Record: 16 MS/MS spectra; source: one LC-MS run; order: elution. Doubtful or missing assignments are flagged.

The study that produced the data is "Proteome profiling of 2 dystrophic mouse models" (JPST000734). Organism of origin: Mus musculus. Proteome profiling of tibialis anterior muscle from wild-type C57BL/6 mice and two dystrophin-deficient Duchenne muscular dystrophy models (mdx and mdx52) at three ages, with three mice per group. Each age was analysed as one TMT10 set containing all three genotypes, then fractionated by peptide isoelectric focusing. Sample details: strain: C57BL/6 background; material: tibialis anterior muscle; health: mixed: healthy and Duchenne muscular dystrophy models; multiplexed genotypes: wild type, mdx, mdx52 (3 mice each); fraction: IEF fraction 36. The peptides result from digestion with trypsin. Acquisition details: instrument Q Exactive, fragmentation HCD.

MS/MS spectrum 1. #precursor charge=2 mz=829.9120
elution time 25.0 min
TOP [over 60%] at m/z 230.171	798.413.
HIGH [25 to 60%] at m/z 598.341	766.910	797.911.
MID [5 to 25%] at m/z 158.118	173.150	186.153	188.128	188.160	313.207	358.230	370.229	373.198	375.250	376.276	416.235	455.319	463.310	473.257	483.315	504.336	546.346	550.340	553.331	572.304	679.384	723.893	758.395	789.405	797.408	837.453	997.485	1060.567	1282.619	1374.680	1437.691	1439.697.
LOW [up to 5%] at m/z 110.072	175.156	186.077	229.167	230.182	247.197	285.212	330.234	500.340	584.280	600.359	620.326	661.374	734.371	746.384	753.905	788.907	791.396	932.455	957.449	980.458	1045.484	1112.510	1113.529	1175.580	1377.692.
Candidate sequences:
- [TMT6plex]-M[Oxidation]GLDC[Carbamidomethyl]GTESSK[TMT6plex] | very high, 99%
Modified residues: a TMT 6/10/11-plex tag on the N-terminus, oxidation on M1, carbamidomethylation on C5 and a TMT 6/10/11-plex tag on K11
Calculated monoisotopic mass: 1657.8057 Da
Order not fixed by the main ion series: G2-L3, G6-T7
Annotated peaks: 376.276 [y1 +K[TMT6plex]], 463.310 [y2 +S], 550.340 [y3 +S], 679.384 [y4 +E], 837.453 [y6 +GT], 997.485 [y7 +C[Carbamidomethyl]], 1112.510 [y8 +D], 1282.619 [y10 +GL], 661.374 [y4-H2O], 980.458 [y7-NH3], 370.229 [b2-CH4SO], 483.315 [b3-CH4SO], 598.341 [b4-CH4SO], 1045.484 [b8-CH4SO], 797.911 [p-CH4SO(2+)], 230.171 [intact tag], 798.413 [p-CH4SO(2+) isotope]

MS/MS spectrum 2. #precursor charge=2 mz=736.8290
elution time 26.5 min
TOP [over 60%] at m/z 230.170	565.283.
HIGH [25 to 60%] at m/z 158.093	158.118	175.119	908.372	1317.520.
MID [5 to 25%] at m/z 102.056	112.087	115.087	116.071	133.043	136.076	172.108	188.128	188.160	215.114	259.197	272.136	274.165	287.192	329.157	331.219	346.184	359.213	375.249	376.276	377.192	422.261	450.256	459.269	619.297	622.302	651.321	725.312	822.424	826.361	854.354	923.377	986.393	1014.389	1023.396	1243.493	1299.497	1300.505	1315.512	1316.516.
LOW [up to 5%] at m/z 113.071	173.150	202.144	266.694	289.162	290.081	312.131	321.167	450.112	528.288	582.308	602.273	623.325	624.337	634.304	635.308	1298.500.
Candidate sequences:
- [TMT6plex]-GYDC[Carbamidomethyl]EC[Carbamidomethyl]LGGGR | very high, 99%
Modified residues: a TMT 6/10/11-plex tag on the N-terminus, carbamidomethylation on C4 and carbamidomethylation on C6
Calculated monoisotopic mass: 1471.6387 Da
Order not fixed by the main ion series: none
Annotated peaks: 175.119 [y1 +R], 289.162 [y3 +GG], 346.184 [y4 +G], 459.269 [y5 +L], 619.297 [y6 +C[Carbamidomethyl]], 908.372 [y8 +C[Carbamidomethyl]E], 1023.396 [y9 +D], 287.192 [b1 +[TMT6plex]-G], 450.256 [b2 +Y], 565.283 [b3 +D], 725.312 [b4 +C[Carbamidomethyl]], 854.354 [b5 +E], 1014.389 [b6 +C[Carbamidomethyl]], 158.093 [y1-NH3], 215.114 [y2-NH3], 272.136 [y3-NH3], 329.157 [y4-NH3], 602.273 [y6-NH3], 259.197 [a1], 422.261 [a2], 826.361 [a5], 986.393 [a6], 290.081 [internal-C[Carbamidomethyl]E], 450.112 [internal-C[Carbamidomethyl]EC[Carbamidomethyl]], 102.056 [imm E], 112.087 [imm R-NH3], 133.043 [imm C(cam)], 136.076 [imm Y], 230.170 [intact tag]

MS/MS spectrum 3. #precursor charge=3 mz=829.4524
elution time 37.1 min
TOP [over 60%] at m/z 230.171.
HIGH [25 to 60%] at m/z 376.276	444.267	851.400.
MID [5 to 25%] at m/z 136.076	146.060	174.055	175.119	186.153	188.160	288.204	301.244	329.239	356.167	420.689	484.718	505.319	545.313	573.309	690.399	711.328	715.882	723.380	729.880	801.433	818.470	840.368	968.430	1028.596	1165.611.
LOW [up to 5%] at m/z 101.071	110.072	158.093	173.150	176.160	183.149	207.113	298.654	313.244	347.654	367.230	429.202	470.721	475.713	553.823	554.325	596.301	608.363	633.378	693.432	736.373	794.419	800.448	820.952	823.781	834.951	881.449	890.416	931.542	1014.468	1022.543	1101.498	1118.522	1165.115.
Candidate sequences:
- [TMT6plex]-VDEYDYSK[TMT6plex]PIQGQQ[Deamidated]K[TMT6plex] | very high, 98%
Modified residues: a TMT 6/10/11-plex tag on the N-terminus, a TMT 6/10/11-plex tag on K8, deamidation on Q14 and a TMT 6/10/11-plex tag on K15
Calculated monoisotopic mass: 2485.3309 Da
Order not fixed by the main ion series: none
Annotated peaks: 376.276 [y1 +K[TMT6plex]], 505.319 [y2 +Q[Deamidated]], 633.378 [y3 +Q], 690.399 [y4 +G], 931.542 [y6 +IQ], 1028.596 [y7 +P], 693.432 [y8(2+) +K[TMT6plex]], 329.239 [b1 +[TMT6plex]-V], 444.267 [b2 +D], 573.309 [b3 +E], 736.373 [b4 +Y], 851.400 [b5 +D], 1014.468 [b6 +Y], 1101.498 [b7 +S], 729.880 [b8(2+) +K[TMT6plex]], 834.951 [b10(2+) +PI], 801.433 [y5-NH3], 301.244 [a1], 545.313 [a3], 823.781 [p-NH3(3+)], 608.363 [internal-YSK[TMT6plex]], 101.071 [imm Q], 136.076 [imm Y], 230.171 [intact tag]

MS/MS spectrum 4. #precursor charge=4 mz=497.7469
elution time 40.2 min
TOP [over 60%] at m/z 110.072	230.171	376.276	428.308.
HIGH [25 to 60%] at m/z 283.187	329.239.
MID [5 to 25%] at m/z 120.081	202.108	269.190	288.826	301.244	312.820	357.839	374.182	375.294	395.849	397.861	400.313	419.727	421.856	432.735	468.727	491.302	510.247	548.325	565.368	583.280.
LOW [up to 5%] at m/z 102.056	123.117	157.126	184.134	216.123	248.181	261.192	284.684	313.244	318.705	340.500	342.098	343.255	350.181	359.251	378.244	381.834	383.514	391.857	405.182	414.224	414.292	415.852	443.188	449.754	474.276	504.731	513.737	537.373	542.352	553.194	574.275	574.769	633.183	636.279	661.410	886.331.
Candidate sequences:
- [TMT6plex]-VVHAFDM[Oxidation]EDLGDK[TMT6plex] and a potassium ion in place of a proton (+37.956 Da), position not fixed by the fragments | high, 90%
Annotated peaks: 376.276 [y1 +K[TMT6plex]], 491.302 [y2 +D], 548.325 [y3 +G], 661.410 [y4 +L], 329.239 [b1 +[TMT6plex]-V], 428.308 [b2 +V], 565.368 [b3 +H], 283.187 [b3(2+)], 318.705 [b4(2+) +A], 468.727 [b6(2+) +FD[Cation:K]], 359.251 [y1-NH3], 474.276 [y2-NH3], 301.244 [a1], 400.313 [a2], 537.373 [a3], 102.056 [imm E], 110.072 [imm H], 120.081 [imm F], 230.171 [intact tag]

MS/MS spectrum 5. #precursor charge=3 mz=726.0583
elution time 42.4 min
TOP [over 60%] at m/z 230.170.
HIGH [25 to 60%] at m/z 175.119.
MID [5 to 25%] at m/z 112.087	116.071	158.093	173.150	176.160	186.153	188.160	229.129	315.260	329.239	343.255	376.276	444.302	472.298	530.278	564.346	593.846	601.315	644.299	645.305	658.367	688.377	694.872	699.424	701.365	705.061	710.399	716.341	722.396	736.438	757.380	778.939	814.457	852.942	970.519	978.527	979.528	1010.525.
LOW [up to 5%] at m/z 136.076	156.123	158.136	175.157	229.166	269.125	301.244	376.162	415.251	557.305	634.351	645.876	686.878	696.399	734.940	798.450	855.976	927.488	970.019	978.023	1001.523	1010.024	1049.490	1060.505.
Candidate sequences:
- [TMT6plex]-LEPSNK[TMT6plex]YEISID[Dehydrated]GDR | low, 40%
- [TMT6plex]-LEPSNK[TMT6plex]YEISIDGD[Dehydrated]R | low, 40%
- [TMT6plex]-LEPSNK[TMT6plex]YEIS[Dehydrated]IDGDR | very low, 5%
Same sequence; the site is what is uncertain.
Annotated peaks (top candidate): 175.119 [y1 +R], 644.299 [y6], 757.380 [y7 +I], 1049.490 [y9 +YE], 852.942 [y13(2+)], 343.255 [b1 +[TMT6plex]-L], 472.298 [b2 +E], 564.346 [b6(2+)], 645.876 [b7(2+) +Y], 710.399 [b8(2+) +E], 1001.523 [b14(2+)], 158.093 [y1-NH3], 694.872 [y10-H2O(2+)], 315.260 [a1], 444.302 [a2], 112.087 [imm R-NH3], 136.076 [imm Y], 230.170 [intact tag]

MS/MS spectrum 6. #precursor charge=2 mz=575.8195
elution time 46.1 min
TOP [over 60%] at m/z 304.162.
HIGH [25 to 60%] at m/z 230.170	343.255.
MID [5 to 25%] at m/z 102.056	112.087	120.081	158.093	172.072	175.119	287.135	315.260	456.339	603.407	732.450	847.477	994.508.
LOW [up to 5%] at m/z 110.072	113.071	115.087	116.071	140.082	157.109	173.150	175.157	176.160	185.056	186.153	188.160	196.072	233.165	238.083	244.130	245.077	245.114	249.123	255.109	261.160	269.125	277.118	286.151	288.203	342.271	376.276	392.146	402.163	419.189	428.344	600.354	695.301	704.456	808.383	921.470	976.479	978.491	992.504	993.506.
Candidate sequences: no peptide assigned

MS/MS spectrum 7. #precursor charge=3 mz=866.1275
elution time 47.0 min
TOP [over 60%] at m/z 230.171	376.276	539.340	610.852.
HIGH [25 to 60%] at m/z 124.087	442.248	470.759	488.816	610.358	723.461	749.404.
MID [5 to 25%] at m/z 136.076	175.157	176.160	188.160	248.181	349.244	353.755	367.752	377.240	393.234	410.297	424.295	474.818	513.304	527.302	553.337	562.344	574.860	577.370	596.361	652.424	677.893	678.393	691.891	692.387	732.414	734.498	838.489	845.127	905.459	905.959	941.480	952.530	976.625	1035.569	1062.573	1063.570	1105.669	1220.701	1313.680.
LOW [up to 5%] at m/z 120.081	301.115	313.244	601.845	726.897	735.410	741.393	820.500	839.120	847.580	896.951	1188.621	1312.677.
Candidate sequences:
- [TMT6plex]-FK[TMT6plex]LEEN[Deamidated]YNM[Oxidation]NDALYK[TMT6plex] | moderate, 80%
- [TMT6plex]-FK[TMT6plex]LEENYN[Deamidated]M[Oxidation]NDALYK[TMT6plex] | very low, 20%
Same sequence; the site is what is uncertain.
Annotated peaks (top candidate): 376.276 [y1 +K[TMT6plex]], 539.340 [y2 +Y], 652.424 [y3 +L], 723.461 [y4 +A], 838.489 [y5 +D], 952.530 [y6 +N], 377.240 [b1 +[TMT6plex]-F], 734.498 [b2 +K[TMT6plex]], 367.752 [b2(2+)], 847.580 [b3 +L], 424.295 [b3(2+)], 976.625 [b4 +E], 488.816 [b4(2+)], 1105.669 [b5 +E], 553.337 [b5(2+)], 1220.701 [b6 +N[Deamidated]], 610.852 [b6(2+)], 692.387 [b7(2+) +Y], 749.404 [b8(2+) +N], 1035.569 [y7-CH4SO], 1312.677 [y9-CH4SO], 601.845 [b6-H2O(2+)], 349.244 [a1], 301.115 [internal-NDA], 120.081 [imm F], 136.076 [imm Y], 230.171 [intact tag], 1313.680 [y9-CH4SO isotope]

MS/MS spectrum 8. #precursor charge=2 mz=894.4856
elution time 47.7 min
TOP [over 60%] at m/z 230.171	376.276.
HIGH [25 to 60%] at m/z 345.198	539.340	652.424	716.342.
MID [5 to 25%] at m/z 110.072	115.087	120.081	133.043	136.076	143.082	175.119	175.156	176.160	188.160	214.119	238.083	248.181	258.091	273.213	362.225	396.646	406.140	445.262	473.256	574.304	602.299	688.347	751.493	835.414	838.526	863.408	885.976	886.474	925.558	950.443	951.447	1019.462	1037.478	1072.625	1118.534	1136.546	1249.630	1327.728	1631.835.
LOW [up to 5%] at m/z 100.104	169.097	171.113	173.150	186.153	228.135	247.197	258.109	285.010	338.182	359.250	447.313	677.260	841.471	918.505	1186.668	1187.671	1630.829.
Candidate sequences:
- [TMT6plex]-N[Deamidated]QENFSSVLYK[TMT6plex] | very high, 99%
Modified residues: a TMT 6/10/11-plex tag on the N-terminus, deamidation on N1 and a TMT 6/10/11-plex tag on K11
Calculated monoisotopic mass: 1786.9507 Da
Order not fixed by the main ion series: none
Annotated peaks: 376.276 [y1 +K[TMT6plex]], 539.340 [y2 +Y], 652.424 [y3 +L], 751.493 [y4 +V], 838.526 [y5 +S], 925.558 [y6 +S], 1072.625 [y7 +F], 1186.668 [y8 +N], 345.198 [b1 +[TMT6plex]-N[Deamidated]], 473.256 [b2 +Q], 602.299 [b3 +E], 716.342 [b4 +N], 863.408 [b5 +F], 950.443 [b6 +S], 1037.478 [b7 +S], 1136.546 [b8 +V], 1249.630 [b9 +L], 359.250 [y1-NH3], 1019.462 [b7-H2O], 1118.534 [b8-H2O], 445.262 [a2], 574.304 [a3], 688.347 [a4], 835.414 [a5], 885.976 [p-NH3(2+)], 258.109 [internal-QE], 120.081 [imm F], 136.076 [imm Y], 230.171 [intact tag], 886.474 [p-NH3(2+) isotope], 951.447 [b6 isotope], 1187.671 [y8 isotope]

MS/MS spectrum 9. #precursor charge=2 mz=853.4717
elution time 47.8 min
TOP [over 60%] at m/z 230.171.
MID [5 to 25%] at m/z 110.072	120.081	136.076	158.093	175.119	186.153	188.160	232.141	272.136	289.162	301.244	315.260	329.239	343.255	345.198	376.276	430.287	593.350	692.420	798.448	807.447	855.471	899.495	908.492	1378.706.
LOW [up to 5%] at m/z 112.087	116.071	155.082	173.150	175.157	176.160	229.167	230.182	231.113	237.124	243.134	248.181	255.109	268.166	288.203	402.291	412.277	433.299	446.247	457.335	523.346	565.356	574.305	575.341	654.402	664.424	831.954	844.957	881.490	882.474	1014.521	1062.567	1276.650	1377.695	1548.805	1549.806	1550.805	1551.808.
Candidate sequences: none found

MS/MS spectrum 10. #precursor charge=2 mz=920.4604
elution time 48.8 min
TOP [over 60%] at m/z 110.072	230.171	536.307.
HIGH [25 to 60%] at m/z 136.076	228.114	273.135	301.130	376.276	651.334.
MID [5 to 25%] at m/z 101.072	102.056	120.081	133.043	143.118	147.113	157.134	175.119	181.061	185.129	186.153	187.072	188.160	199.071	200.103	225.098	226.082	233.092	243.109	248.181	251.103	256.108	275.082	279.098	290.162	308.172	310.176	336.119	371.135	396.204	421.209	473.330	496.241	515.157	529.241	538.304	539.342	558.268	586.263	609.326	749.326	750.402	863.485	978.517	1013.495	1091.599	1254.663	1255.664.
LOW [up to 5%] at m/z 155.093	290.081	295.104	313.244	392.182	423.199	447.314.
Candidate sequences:
- YDGIHYLDIVDC[Carbamidomethyl]K[TMT6plex] | very high, 99%
Modified residues: carbamidomethylation on C12 and a TMT 6/10/11-plex tag on K13
Calculated monoisotopic mass: 1838.9076 Da
Order not fixed by the main ion series: Y1-D2, I4-H5
Annotated peaks: 376.276 [y1 +K[TMT6plex]], 536.307 [y2 +C[Carbamidomethyl]], 651.334 [y3 +D], 750.402 [y4 +V], 863.485 [y5 +I], 978.517 [y6 +D], 1091.599 [y7 +L], 1254.663 [y8 +Y], 279.098 [b2 +YD], 336.119 [b3 +G], 586.263 [b5 +IH], 749.326 [b6 +Y], 251.103 [a2], 558.268 [a5], 273.135 [internal-HY-CO], 301.130 [internal-HY], 308.172 [internal-GIH], 392.182 [internal-YLD], 423.199 [internal-DGIH], 529.241 [internal-HYLD], 110.072 [imm H], 133.043 [imm C(cam)], 136.076 [imm Y], 230.171 [intact tag], 1255.664 [y8 isotope]

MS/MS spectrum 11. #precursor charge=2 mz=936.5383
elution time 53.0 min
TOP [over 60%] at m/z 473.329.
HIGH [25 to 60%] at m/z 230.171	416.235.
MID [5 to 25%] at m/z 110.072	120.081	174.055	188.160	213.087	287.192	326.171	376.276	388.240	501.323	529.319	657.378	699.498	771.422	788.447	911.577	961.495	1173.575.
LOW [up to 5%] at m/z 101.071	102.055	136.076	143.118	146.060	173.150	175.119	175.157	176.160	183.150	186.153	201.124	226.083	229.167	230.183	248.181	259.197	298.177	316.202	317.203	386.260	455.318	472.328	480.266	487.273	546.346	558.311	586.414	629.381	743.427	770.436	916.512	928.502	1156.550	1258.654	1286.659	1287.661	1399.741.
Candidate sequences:
- [TMT6plex]-GELQNW[Trp->Kynurenin]PDLLPK[TMT6plex] | high, 90%
Modified residues: a TMT 6/10/11-plex tag on the N-terminus, oxidation to kynurenine on W6 and a TMT 6/10/11-plex tag on K12
Calculated monoisotopic mass: 1871.0558 Da
Order not fixed by the main ion series: P7-D8
Annotated peaks: 376.276 [y1 +K[TMT6plex]], 473.329 [y2 +P], 586.414 [y3 +L], 699.498 [y4 +L], 911.577 [y6 +PD], 287.192 [b1 +[TMT6plex]-G], 416.235 [b2 +E], 529.319 [b3 +L], 657.378 [b4 +Q], 771.422 [b5 +N], 961.495 [b6 +W[Trp->Kynurenin]], 1173.575 [b8 +PD], 1286.659 [b9 +L], 1399.741 [b10 +L], 455.318 [y2-H2O], 1156.550 [b8-NH3], 259.197 [a1], 388.240 [a2], 501.323 [a3], 629.381 [a4], 743.427 [a5], 213.087 [internal-PD], 326.171 [internal-PDL], 101.071 [imm Q], 102.055 [imm E], 230.171 [intact tag]

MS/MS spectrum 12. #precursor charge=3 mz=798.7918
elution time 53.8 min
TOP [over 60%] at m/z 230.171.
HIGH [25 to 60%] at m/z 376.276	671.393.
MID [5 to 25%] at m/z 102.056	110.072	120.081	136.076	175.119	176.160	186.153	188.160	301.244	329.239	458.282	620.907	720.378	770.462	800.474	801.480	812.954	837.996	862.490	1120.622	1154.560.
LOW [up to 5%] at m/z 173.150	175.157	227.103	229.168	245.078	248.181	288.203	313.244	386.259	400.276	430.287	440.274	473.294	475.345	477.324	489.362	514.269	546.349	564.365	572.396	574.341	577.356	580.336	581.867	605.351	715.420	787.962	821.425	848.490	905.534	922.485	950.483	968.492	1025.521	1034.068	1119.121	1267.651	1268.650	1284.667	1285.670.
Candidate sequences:
- [TMT6plex]-VEFDTFGELK[TMT6plex]VPTD[Dehydrated]K[TMT6plex] | high, 85%
- something unlisted | very low, 15%
Modified residues: a TMT 6/10/11-plex tag on the N-terminus, a TMT 6/10/11-plex tag on K10, dehydration on D14 and a TMT 6/10/11-plex tag on K15
Calculated monoisotopic mass: 2393.3451 Da
Order not fixed by the main ion series: none
Annotated peaks: 376.276 [y1 +K[TMT6plex]], 473.294 [y2 +D[Dehydrated]], 574.341 [y3 +T], 671.393 [y4 +P], 770.462 [y5 +V], 564.365 [y6(2+) +K[TMT6plex]], 620.907 [y7(2+) +L], 837.996 [y11(2+)], 329.239 [b1 +[TMT6plex]-V], 458.282 [b2 +E], 605.351 [b3 +F], 720.378 [b4 +D], 821.425 [b5 +T], 968.492 [b6 +F], 1025.521 [b7 +G], 1154.560 [b8 +E], 1267.651 [b9 +L], 812.954 [b10(2+) +K[TMT6plex]], 862.490 [b11(2+) +V], 440.274 [b2-H2O], 950.483 [b6-H2O], 301.244 [a1], 430.287 [a2], 577.356 [a3], 102.056 [imm E], 120.081 [imm F], 230.171 [intact tag], 1268.650 [b9 isotope]

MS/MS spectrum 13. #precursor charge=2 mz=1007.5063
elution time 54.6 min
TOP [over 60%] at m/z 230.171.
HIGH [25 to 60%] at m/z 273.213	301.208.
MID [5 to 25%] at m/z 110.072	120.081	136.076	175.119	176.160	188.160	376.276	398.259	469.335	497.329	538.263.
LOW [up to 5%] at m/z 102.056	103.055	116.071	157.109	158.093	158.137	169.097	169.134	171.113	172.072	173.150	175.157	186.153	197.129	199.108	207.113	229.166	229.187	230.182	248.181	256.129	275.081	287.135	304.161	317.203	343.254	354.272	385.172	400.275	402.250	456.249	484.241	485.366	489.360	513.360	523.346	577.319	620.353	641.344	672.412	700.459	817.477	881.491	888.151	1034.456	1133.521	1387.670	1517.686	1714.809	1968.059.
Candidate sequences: none found

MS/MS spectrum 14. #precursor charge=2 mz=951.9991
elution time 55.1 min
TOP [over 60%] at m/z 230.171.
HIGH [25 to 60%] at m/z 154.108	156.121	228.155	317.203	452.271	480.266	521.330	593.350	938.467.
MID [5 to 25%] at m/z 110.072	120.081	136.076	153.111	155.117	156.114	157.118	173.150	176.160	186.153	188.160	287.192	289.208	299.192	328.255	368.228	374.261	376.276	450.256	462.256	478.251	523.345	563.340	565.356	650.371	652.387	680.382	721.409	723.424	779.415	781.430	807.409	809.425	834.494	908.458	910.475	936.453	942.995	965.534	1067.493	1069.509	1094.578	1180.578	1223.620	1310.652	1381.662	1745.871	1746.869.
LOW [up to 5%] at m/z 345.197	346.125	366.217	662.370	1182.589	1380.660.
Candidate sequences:
- [TMT6plex]-SYLSEE[Dehydrated]M[Oxidation]IAEFK[TMT6plex] | very low, 25%
- something unlisted | moderate, 75%
Annotated peaks: 376.276 [y1 +K[TMT6plex]], 523.345 [y2 +F], 652.387 [y3 +E], 723.424 [y4 +A], 1094.578 [y7 +E[Dehydrated]M[Oxidation]I], 1223.620 [y8 +E], 1310.652 [y9 +S], 317.203 [b1 +[TMT6plex]-S], 480.266 [b2 +Y], 593.350 [b3 +L], 680.382 [b4 +S], 809.425 [b5 +E], 1067.493 [b7 +E[Dehydrated]M[Oxidation]], 1180.578 [b8 +I], 1380.660 [b10 +AE], 965.534 [y6-H2O], 462.256 [b2-H2O], 662.370 [b4-H2O], 289.208 [a1], 452.271 [a2], 565.356 [a3], 781.430 [a5], 942.995 [p-H2O(2+)], 120.081 [imm F], 136.076 [imm Y], 230.171 [intact tag], 1381.662 [b10 isotope]

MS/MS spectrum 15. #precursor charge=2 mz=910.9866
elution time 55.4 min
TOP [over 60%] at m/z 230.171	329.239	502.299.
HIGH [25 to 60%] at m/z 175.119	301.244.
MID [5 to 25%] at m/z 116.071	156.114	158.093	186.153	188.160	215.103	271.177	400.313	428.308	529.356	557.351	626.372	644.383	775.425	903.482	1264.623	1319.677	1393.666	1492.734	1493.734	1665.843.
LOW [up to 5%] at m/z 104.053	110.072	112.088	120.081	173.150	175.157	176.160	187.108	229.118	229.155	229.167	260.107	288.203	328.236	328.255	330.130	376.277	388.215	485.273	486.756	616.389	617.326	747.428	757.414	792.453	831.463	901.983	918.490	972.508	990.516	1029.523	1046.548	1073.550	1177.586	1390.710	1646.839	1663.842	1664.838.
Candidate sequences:
- [TMT6plex]-VVESMQSTLDAE[Methyl]IR | high, 90%
Modified residues: a TMT 6/10/11-plex tag on the N-terminus and methylation on E12
Calculated monoisotopic mass: 1819.9553 Da
Order not fixed by the main ion series: T8-L9
Annotated peaks: 175.119 [y1 +R], 288.203 [y2 +I], 502.299 [y4 +AE[Methyl]], 617.326 [y5 +D], 831.463 [y7 +TL], 918.490 [y8 +S], 1046.548 [y9 +Q], 1177.586 [y10 +M], 1264.623 [y11 +S], 1393.666 [y12 +E], 1492.734 [y13 +V], 329.239 [b1 +[TMT6plex]-V], 428.308 [b2 +V], 557.351 [b3 +E], 644.383 [b4 +S], 775.425 [b5 +M], 903.482 [b6 +Q], 990.516 [b7 +S], 1319.677 [b10 +TLD], 1390.710 [b11 +A], 158.093 [y1-NH3], 271.177 [y2-NH3], 485.273 [y4-NH3], 1029.523 [y9-NH3], 626.372 [b4-H2O], 757.414 [b5-H2O], 972.508 [b7-H2O], 1073.550 [b8-H2O], 301.244 [a1], 400.313 [a2], 529.356 [a3], 616.389 [a4], 747.428 [a5], 901.983 [p-H2O(2+)], 187.108 [internal-AE[Methyl]-CO], 215.103 [internal-AE[Methyl]], 229.118 [internal-VE], 260.107 [internal-MQ], 330.130 [internal-DAE[Methyl]], 104.053 [imm M], 112.088 [imm R-NH3], 230.171 [intact tag], 1493.734 [y13 isotope]

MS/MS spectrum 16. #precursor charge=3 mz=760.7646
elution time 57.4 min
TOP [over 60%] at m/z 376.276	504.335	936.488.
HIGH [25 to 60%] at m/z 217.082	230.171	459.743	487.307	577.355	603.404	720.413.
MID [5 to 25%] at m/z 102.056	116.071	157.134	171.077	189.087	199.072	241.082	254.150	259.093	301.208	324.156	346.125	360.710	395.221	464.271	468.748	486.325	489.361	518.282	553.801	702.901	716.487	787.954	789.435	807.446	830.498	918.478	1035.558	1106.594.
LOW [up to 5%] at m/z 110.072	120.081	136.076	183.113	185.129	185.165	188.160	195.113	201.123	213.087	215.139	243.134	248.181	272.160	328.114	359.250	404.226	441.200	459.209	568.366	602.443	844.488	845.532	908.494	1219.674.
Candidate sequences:
- [TMT6plex]-AYLE[Methyl]SEVAISEELVQK[TMT6plex] | high, 90%
Modified residues: a TMT 6/10/11-plex tag on the N-terminus, methylation on E4 and a TMT 6/10/11-plex tag on K16
Calculated monoisotopic mass: 2279.2666 Da
Order not fixed by the main ion series: S10-E11
Annotated peaks: 376.276 [y1 +K[TMT6plex]], 504.335 [y2 +Q], 603.404 [y3 +V], 716.487 [y4 +L], 845.532 [y5 +E], 301.208 [b1 +[TMT6plex]-A], 464.271 [b2 +Y], 577.355 [b3 +L], 720.413 [b4 +E[Methyl]], 807.446 [b5 +S], 936.488 [b6 +E], 1035.558 [b7 +V], 1106.594 [b8 +A], 1219.674 [b9 +I], 359.250 [y1-NH3], 486.325 [y2-H2O], 487.307 [y2-NH3], 789.435 [b5-H2O], 918.478 [b6-H2O], 908.494 [a6], 157.134 [internal-AI-CO], 183.113 [internal-IS-H2O], 185.129 [internal-AI], 189.087 [internal-SE-CO], 199.072 [internal-SE-H2O], 201.123 [internal-IS], 215.139 [internal-EL-CO], 217.082 [internal-SE], 241.082 [internal-EE-H2O], 243.134 [internal-EL], 254.150 [internal-AIS-H2O], 259.093 [internal-EE], 272.160 [internal-AIS], 328.114 [internal-SEE-H2O], 346.125 [internal-SEE], 459.209 [internal-E[Methyl]SEV], 102.056 [imm E], 136.076 [imm Y], 230.171 [intact tag]